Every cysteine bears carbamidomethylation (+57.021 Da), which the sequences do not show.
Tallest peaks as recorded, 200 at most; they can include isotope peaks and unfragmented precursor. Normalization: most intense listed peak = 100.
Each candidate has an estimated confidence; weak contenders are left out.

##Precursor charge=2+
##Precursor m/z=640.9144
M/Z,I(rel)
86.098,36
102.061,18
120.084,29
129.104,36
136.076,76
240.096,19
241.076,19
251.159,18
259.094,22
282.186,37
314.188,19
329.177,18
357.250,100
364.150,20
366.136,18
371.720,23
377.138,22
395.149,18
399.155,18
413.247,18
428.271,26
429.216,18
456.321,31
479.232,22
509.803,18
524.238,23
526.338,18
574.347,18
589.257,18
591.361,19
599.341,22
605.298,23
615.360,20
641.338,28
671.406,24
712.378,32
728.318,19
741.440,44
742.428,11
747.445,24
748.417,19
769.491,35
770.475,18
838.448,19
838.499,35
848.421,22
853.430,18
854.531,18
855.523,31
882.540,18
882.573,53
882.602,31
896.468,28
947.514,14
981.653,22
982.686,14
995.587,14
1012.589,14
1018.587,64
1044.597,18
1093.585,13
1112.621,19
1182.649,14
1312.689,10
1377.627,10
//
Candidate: LSVVLEALVPLK (0.90)
Modifications: none | Theoretical neutral mass: 1279.8115 Da | Precursor error: +2.1 ppm | Explained intensity: 22% | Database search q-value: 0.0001 | Organism: Homo sapiens | Order not fixed by the main ion series: L1-V3, E6-L8, P10-K12
Annotated peaks:
| m/z | ion |
|---|---|
| 86.10 | L/I immonium |
| 129.10 | y(1)-H2O |
| 282.19 | b(3)-H2O |
| 357.25 | y(3) |
| 456.32 | y(4) |
| 769.49 | y(7) |
| 882.57 | y(8) |
| 981.65 | y(9) |

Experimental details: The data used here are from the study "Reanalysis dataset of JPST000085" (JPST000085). Taxonomy: Homo sapiens. iPSC (585A1) protein digest analysed without prefractionation on a 2-m monolithic silica C18 capillary column, TripleTOF 5600; searched with ProteinPilot, X!Tandem and Comet against UniProt/Swiss-Prot human, 1% FDR. The digest was prepared with trypsin. Acquisition instrument: TripleTOF 5600.